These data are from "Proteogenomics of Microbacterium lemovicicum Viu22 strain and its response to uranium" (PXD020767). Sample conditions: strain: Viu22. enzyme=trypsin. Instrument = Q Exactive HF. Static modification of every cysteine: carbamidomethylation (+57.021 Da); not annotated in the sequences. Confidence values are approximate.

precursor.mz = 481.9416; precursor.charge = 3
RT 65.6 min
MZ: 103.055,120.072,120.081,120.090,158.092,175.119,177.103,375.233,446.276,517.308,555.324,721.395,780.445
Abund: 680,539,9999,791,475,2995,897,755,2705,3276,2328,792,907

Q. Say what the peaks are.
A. {"175.119": "y1 +R", "375.233": "y3 +SL", "446.276": "y4 +A", "517.308": "y5 +A", "721.395": "y7 +GF", "555.324": "b5", "780.445": "b8 +PAG", "158.092": "y1-NH3", "120.081": "imm(F)"}

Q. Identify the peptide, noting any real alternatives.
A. LRDLGPAGFAASLR
Conf.: 99%
Next best: none found

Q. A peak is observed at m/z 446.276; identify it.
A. What appears at m/z 446.276 is y4, namely the last 4 residues (ASLR), charge 1+.

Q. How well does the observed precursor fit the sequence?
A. The error is +2.5 ppm relative to the theoretical m/z of 481.9404.

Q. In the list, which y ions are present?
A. y1, y3, y4, y5 and y7.